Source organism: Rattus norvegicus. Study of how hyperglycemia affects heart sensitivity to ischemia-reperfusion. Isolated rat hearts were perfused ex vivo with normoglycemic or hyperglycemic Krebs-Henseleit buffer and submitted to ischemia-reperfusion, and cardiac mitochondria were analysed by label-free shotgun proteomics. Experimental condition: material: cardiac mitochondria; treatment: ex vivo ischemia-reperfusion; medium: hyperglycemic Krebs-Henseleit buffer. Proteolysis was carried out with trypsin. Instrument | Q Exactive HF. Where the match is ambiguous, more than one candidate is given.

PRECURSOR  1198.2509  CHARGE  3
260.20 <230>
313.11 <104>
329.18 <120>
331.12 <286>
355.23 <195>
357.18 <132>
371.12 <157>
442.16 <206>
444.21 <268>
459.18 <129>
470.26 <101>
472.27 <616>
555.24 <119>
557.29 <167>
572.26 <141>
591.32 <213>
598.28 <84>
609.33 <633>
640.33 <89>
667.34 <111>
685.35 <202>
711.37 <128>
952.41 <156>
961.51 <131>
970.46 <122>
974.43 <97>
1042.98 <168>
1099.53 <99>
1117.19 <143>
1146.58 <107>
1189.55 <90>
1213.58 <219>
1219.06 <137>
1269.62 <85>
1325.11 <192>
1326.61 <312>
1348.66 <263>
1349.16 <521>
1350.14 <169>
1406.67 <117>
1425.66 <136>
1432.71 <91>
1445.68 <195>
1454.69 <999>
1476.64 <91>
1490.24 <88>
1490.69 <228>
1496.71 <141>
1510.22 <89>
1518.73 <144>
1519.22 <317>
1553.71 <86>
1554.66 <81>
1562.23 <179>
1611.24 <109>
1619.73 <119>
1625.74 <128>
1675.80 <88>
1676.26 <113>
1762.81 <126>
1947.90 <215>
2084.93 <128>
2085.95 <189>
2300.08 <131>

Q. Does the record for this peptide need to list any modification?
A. Affirmative: N-ethylmaleimide on C26.

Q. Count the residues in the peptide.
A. The peptide is 32 residues long.

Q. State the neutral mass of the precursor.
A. The m/z less the proton mass (1.00728), all multiplied by 3, is 3591.731 Da.

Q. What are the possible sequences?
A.
#1 LLQDSGAPDGTLNIIHGQHEAVNFIC[Nethylmaleimide]DHPDIK 0.99

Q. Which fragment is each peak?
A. 260.20 = y_2, 313.11 = int(QDS-H2O), 329.18 = int(TLN), 331.12 = int(QDS), 355.23 = b_3, 357.18 = int(LQD), 444.21 = int(LQDS), 470.26 = b_4, 472.27 = y_4, 557.29 = b_5, 591.32 = y_5-H2O, 598.28 = int(PDGTLN), 609.33 = y_5, 667.34 = b_7-H2O, 685.35 = b_7, 952.41 = y_7, 974.43 = y_16 2+, 1042.98 = y_17 2+, 1099.53 = y_18 2+, 1269.62 = y_21 2+, 1326.61 = y_10, 1348.66 = y_23 2+, 1349.16 = y_23 2+ iso1, 1425.66 = y_11, 1445.68 = y_25-H2O 2+, 1454.69 = y_25 2+, 1490.24 = y_26 2+, 1496.71 = y_12, 1510.22 = y_27-NH3 2+, 1518.73 = y_27 2+, 1519.22 = y_27 2+ iso1, 1553.71 = y_28-NH3 2+, 1562.23 = y_28 2+, 1611.24 = y_29-NH3 2+, 1619.73 = y_29 2+, 1625.74 = y_13, 1762.81 = y_14, 1947.90 = y_16, 2084.93 = y_17, 2085.95 = y_17 iso1

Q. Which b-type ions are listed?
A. b3, b4, b5 and b7.